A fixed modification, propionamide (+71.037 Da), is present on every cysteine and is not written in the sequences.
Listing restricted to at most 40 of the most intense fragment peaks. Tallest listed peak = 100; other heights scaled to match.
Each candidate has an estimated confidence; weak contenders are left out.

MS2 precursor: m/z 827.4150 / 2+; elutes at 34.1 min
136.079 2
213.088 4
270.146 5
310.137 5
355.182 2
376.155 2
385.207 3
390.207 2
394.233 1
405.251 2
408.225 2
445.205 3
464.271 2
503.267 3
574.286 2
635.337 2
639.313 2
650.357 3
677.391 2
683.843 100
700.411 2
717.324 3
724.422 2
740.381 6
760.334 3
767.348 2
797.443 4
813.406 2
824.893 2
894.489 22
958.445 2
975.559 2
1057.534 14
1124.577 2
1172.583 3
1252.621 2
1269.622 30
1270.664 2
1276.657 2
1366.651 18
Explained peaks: 390.21 [y3] | 650.36 [y5] | 797.44 [y6] | 894.49 [y7] | 1057.53 [y8] | 1172.58 [y9] | 1269.62 [y10] | 683.84 [y11 2+] | 740.38 [y12 2+] | 385.21 [b4] | 1252.62 [y10-NH3] | 270.15 [b3-H2O] | 213.09 [internal PD] | 310.14 [internal PPD] | 408.23 [internal FFI] | 717.32 [internal PPDYPF]
Assignment: SSLPPDYPFFIQSR (prob. 0.99)
Modifications: none; Molecular formula: C78H112N18O22; Theoretical neutral mass: 1652.8199 Da; Precursor error: -2.7 ppm; Bonds covered: 9 of 13; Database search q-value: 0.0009; Precursor neutral mass: 1652.815 Da; Order taken from the database: F10-I11, Q12-R14

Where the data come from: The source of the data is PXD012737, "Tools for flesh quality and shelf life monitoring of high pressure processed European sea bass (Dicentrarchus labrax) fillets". The sample is from Dicentrarchus labrax. Sample conditions: run type: pooled QC. Digestion: trypsin. Instrument | TripleTOF 5600.